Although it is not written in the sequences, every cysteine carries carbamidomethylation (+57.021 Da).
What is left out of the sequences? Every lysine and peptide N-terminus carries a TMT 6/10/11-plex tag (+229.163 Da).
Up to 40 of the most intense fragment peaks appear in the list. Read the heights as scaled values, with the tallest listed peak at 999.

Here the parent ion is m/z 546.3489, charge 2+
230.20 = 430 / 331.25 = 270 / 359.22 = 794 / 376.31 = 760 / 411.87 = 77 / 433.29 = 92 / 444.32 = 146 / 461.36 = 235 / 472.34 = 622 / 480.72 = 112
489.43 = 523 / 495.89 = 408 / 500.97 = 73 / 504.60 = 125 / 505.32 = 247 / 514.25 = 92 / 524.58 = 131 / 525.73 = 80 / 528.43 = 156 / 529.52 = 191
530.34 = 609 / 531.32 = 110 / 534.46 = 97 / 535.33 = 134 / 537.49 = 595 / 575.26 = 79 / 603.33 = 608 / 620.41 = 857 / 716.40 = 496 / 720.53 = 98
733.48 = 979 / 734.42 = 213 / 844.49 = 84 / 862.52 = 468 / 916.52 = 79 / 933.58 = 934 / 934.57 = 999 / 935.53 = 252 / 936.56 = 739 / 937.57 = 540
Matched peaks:
359.22	y3
472.34	y4
537.49	precursor-H2O++
603.33	b3-NH3
620.41	b3
733.48	b4
734.42	b4 iso1
Sequences that fit: {"SRFLALR": "very weak"}

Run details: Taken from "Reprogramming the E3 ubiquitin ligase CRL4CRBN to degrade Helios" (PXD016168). Taxonomy: Homo sapiens. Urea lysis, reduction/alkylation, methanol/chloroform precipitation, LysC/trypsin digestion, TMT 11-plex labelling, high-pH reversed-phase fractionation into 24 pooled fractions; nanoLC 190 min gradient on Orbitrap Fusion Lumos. Sample conditions: run type: fraction series; strain: Jurkat; material: cells; health: T-cell acute lymphoblastic leukemia cell line; time: 4 hours; tmt channels: vehicle (DMSO) x3, ALV1 1 µM, ALV2 1 µM; fraction: 7. The enzyme used for digestion was trypsin. Instrument: Orbitrap Fusion Lumos (fragmentation by CID). The fragment scans are low resolution (about ±0.5 m/z).